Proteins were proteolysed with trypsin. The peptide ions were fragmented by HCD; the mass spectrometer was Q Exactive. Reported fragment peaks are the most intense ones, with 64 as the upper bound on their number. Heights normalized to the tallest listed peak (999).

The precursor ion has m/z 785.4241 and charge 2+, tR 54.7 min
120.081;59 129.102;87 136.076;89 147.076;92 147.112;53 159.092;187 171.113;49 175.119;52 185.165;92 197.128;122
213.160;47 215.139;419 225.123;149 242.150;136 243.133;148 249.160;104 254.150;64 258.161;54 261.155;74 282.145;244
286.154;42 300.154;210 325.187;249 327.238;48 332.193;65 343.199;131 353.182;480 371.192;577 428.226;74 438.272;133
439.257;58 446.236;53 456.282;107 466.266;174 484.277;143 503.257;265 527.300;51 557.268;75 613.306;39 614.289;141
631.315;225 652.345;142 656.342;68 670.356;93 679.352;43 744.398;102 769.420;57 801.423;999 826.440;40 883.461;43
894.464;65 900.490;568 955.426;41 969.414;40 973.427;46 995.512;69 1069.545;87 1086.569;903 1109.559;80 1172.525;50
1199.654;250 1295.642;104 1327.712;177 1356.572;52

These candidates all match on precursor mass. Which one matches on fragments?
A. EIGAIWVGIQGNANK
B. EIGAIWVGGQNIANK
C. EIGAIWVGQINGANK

The answer is A, EIGAIWVGIQGNANK. Counting the matched b and y ions gives 19 for A, 17 for B and 17 for C.

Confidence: 0.99
Matched peaks: y1-H2O = 129.102; y1 = 147.112; Imm-W = 159.092; int(IG) = 171.113; a2 = 215.139; b2-H2O = 225.123; int(IQ) = 242.150; b2 = 243.133; int(WV-CO) = 258.161; y2 = 261.155; b3-H2O = 282.145; int(WV) = 286.154; b3 = 300.154; y3 = 332.193; a4 = 343.199; b4-H2O = 353.182; b4 = 371.192; y4-H2O = 428.226; y4 = 446.236; a5 = 456.282; b5-H2O = 466.266; b5 = 484.277; y5 = 503.257; y6-NH3 = 614.289; y6 = 631.315; b6-H2O = 652.345; b6 = 670.356; y7 = 744.398; b7 = 769.420; y8 = 801.423; b8 = 826.440; y9-NH3 = 883.461; y9 = 900.490; y10-NH3 = 1069.545; y10 = 1086.569; y11 = 1199.654; y13 = 1327.712